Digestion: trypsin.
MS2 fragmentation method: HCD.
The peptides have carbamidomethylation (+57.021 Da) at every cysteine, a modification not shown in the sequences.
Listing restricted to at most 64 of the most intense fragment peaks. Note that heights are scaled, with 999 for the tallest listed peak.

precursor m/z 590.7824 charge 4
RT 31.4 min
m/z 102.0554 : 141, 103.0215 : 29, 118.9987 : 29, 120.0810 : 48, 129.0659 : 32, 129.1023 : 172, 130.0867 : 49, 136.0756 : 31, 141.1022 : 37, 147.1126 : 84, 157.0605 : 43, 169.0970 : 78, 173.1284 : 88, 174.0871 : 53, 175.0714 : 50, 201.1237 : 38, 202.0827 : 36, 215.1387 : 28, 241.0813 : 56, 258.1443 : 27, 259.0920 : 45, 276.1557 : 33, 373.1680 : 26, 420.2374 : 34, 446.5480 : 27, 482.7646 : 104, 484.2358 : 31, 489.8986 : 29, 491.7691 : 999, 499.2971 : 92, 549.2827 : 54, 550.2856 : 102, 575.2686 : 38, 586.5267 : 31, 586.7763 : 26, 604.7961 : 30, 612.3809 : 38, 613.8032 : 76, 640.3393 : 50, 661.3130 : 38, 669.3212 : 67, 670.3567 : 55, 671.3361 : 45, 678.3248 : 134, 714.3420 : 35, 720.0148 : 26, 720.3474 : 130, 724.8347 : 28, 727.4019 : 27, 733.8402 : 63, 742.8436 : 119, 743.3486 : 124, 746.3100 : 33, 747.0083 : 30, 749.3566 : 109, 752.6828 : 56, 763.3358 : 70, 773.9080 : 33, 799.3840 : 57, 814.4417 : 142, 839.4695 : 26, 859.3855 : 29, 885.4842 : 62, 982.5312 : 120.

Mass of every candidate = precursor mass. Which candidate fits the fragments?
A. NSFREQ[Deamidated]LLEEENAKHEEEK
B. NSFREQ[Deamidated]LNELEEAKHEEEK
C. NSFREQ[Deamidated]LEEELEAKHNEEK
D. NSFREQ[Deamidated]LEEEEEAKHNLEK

D

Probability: 0.85
Alternative assignments: N[Deamidated]SFREQLEEEEEAKHNLEK, 0.15
Ion assignments under the best match: 147.1126 y1 +K, 276.1557 y2 +E, 640.3393 y5 +HNL, 839.4695 y7 +AK, 420.2374 y7++, 549.2827 y9++ +EE, 613.8032 y10++ +E, 678.3248 y11++ +E, 742.8436 y12++ +E, 799.3840 y13++ +L, 720.3474 y17+++, 749.3566 y18+++ +S, 202.0827 b2 +NS, 763.3358 b6, 129.1023 y1-H2O, 130.0867 y1-NH3, 258.1443 y2-H2O, 604.7961 y10-H2O++, 669.3212 y11-H2O++, 733.8402 y12-H2O++, 746.3100 b6-NH3, 373.1680 b6-H2O++, 859.3855 b7-NH3, 174.0871 a2, 586.5267 p-NH3++++, 102.0554 imm. E, 120.0810 imm. F, 586.7763 p-NH3++++ 13C, 743.3486 y12++ 13C